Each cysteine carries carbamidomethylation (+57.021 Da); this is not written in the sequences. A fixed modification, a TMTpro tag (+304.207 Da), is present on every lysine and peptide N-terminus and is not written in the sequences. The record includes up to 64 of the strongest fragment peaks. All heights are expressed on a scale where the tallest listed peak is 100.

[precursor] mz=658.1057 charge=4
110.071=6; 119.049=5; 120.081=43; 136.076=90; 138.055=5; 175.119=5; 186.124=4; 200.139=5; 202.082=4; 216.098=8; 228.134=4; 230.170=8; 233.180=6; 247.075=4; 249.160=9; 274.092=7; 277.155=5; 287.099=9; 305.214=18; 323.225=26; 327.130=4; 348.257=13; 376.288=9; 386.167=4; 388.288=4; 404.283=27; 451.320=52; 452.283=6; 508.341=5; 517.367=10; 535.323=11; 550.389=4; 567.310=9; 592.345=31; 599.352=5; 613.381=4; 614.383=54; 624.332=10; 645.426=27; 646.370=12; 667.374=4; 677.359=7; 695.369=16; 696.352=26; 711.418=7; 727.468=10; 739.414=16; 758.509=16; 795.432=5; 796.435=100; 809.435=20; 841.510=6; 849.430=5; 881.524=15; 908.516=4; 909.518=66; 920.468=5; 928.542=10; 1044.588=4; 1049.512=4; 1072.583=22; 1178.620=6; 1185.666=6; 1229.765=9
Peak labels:
- y1 +K, 451.320
- y2 +Y, 614.383
- y3 +I, 727.468
- y4 +N, 841.510
- y5 +S, 928.542
- b1 +V, 404.283
- b2 +M, 535.323
- b3 +G, 592.345
- b4 +F, 739.414
- b5 +G, 796.435
- b6 +L, 909.518
- b7 +Y, 1072.583
- b8 +L, 1185.666
- a1, 376.288
- a4, 711.418
- a6, 881.524
- a7, 1044.588
- NI-CO internal, 200.139
- SN internal, 202.082
- NI internal, 228.134
- MD internal, 247.075
- LY-CO internal, 249.160
- LY internal, 277.155
- DGN internal, 287.099
- DGNV internal, 386.167
- imm(F), 120.081
- imm(Y), 136.076
- tag ion, 305.214
Possible peptides:
  VMGFGLYLMDGNVSNIYK | near certain
Molecular formula: C108[13C]14H191N23[15N]4O32S2
Intensity explained: 66%

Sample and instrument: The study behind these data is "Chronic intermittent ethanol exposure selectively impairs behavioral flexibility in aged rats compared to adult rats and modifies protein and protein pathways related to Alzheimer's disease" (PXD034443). Source organism: Rattus norvegicus. enzyme=trypsin. Instrument used: Q Exactive HF.